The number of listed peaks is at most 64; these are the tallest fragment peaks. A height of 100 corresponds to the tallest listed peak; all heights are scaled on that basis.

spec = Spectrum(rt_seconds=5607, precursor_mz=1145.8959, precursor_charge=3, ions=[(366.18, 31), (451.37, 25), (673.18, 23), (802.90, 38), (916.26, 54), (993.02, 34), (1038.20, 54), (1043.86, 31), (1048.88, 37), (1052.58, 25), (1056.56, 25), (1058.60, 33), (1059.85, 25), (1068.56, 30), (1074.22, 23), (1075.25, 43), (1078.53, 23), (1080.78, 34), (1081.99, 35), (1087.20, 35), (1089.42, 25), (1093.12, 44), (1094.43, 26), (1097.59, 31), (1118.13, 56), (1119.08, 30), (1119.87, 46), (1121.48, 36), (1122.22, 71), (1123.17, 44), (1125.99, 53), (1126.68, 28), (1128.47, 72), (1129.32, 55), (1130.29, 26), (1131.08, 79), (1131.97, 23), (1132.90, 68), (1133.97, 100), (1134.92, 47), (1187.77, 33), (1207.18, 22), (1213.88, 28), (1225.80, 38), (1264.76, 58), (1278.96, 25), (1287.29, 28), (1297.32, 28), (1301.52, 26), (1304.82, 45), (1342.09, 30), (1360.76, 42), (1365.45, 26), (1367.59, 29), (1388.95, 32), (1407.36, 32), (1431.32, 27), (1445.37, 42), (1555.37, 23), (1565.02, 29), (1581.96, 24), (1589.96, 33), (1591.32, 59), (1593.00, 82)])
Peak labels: 451.37: y1; 1080.78: y15++; 1301.52: y19++; 1365.45: y21++; 1038.20: b17++; 916.26: y12++ or b15++
Best candidate: [+304.2071]-AEDSGAEQLASEIEPSREESWVS[+79.9663]IK[+304.2071] (tentative, 45%); [+304.2071]-AEDSGAEQLASEIEPSREES[+79.9663]WVSIK[+304.2071] (speculative, 20%); [+304.2071]-AEDSGAEQLASEIEPS[+79.9663]REESWVSIK[+304.2071] (speculative, 10%); [+304.2071]-AEDS[+79.9663]GAEQLASEIEPSREESWVSIK[+304.2071] (speculative, 5%)

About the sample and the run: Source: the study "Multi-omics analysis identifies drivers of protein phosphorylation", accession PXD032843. Taxon: Mus musculus. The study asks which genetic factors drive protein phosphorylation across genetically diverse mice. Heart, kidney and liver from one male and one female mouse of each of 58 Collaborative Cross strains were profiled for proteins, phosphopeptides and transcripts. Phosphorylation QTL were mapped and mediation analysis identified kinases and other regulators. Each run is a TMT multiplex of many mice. Recorded for this sample: strain: Collaborative Cross strains (mixed in multiplex); material: kidney; treatment: fasted 6 hours; extract: Fe-NTA phosphopeptide enrichment; multiplexed samples: male and female mice of 58 Collaborative Cross strains plus pooled reference. Digestion enzyme: trypsin. Frag. method: CID. The fragment scans are low resolution (about ±0.5 m/z).